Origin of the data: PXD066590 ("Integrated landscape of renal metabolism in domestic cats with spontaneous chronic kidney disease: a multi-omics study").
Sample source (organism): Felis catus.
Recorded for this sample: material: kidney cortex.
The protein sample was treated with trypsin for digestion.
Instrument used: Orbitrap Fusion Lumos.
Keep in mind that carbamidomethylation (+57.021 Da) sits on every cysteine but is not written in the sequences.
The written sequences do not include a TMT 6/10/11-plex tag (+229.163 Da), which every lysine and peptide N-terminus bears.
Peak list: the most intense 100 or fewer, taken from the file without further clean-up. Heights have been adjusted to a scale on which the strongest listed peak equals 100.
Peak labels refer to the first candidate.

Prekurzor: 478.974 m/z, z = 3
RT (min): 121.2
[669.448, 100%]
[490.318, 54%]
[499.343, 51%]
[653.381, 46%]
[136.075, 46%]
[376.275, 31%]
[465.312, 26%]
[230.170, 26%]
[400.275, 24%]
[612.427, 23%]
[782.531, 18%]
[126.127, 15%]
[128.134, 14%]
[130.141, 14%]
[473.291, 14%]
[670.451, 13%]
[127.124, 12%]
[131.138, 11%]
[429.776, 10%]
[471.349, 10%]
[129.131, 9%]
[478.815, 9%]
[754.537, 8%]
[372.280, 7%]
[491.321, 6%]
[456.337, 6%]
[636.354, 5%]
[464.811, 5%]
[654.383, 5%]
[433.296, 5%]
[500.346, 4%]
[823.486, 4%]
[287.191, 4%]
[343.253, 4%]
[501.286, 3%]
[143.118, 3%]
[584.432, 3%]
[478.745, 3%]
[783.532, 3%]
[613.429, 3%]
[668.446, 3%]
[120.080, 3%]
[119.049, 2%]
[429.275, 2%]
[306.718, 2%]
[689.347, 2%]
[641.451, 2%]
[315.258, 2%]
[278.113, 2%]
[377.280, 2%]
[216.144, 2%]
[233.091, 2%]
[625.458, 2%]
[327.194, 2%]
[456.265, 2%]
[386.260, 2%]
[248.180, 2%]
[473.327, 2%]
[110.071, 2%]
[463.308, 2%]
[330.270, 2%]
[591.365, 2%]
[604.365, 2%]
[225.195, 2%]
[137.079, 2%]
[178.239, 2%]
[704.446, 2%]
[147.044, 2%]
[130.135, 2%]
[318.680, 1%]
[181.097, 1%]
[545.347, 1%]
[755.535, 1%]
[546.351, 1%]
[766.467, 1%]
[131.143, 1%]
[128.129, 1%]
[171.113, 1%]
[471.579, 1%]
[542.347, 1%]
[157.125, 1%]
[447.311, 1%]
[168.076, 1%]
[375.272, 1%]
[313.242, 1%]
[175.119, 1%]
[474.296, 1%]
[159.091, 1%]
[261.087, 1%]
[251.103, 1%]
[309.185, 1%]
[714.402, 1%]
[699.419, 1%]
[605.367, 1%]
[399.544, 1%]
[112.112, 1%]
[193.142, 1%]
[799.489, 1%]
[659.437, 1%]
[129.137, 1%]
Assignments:
| m/z | ion |
|---|---|
| 126.127 | tag reporter |
| 127.124 | tag reporter |
| 128.129 | tag reporter |
| 128.134 | tag reporter |
| 129.131 | tag reporter |
| 129.137 | tag reporter |
| 130.135 | tag reporter |
| 130.141 | tag reporter |
| 131.138 | tag reporter |
| 131.143 | tag reporter |
| 136.075 | imm Y |
| 137.079 | imm Y iso1 |
| 143.118 | internal LG-CO |
| 171.113 | internal LG |
| 230.170 | tag ion |
| 278.113 | internal YN |
| 287.191 | b1 |
| 318.680 | y3-NH3++ |
| 327.194 | y3++ |
| 372.280 | a2 |
| 376.275 | y1 |
| 377.280 | y1 iso1 |
| 400.275 | b2 |
| 471.349 | a3 |
| 490.318 | y2 |
| 491.321 | y2 iso1 |
| 499.343 | b3 |
| 500.346 | b3 iso1 |
| 584.432 | a4 |
| 612.427 | b4 |
| 613.429 | b4 iso1 |
| 636.354 | y3-NH3 |
| 641.451 | a5 |
| 653.381 | y3 |
| 654.383 | y3 iso1 |
| 669.448 | b5 |
| 670.451 | b5 iso1 |
| 754.537 | a6 |
| 755.535 | a6 iso1 |
| 766.467 | y4 |
| 782.531 | b6 |
| 783.532 | b6 iso1 |
| 823.486 | y5 |
Best candidate: GLVLGIYNK (confidence 99%)
Theoretical neutral mass: 1433.9012 Da | Explained intensity: 79% | Bond coverage: 8 of 8 | Species: Felis catus